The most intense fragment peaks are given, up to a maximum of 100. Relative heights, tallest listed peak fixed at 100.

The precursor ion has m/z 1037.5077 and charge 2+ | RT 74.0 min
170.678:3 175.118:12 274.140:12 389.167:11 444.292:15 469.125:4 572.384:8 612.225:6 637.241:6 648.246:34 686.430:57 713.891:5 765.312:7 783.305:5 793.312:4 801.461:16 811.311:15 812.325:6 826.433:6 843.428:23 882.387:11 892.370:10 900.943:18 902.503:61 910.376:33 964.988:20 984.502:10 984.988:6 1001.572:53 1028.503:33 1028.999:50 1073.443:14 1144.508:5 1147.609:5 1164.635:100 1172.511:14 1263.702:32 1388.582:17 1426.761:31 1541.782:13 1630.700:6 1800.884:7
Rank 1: SK[+58.0055]DGSDYVYVTDNKGVIR
Confidence: medium, 70%
Alternatives: anything else - very low, 30%
Precursor neutral mass: 2073.001 Da
Annotated peaks: y1 = 175.12; y4 = 444.29; y5 = 572.38; y6 = 686.43; y7 = 801.46; y8 = 902.50; y9 = 1001.57; y10 = 1164.64; y11 = 1263.70; y12 = 1426.76; y12^2 = 713.89; y13 = 1541.78; y15^2 = 843.43; y16 = 1800.88; y16^2 = 900.94; b2 = 274.14; b3 = 389.17; b6 = 648.25; b7 = 811.31; b8 = 910.38; b9 = 1073.44; b10 = 1172.51; b12 = 1388.58; y10-NH3 = 1147.61; y17-H2O^2 = 984.99; b8-H2O = 892.37; a8 = 882.39; a10 = 1144.51; p-H2O^2 = 1028.50; p-NH3^2 = 1029.00

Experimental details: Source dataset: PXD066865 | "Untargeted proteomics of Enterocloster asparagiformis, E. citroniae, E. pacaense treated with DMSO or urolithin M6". Recorded for this sample: material: cell lysate; treatment: vehicle (DMSO); time: 4 h. Digestion enzyme: trypsin. Spectra were acquired on Orbitrap Fusion.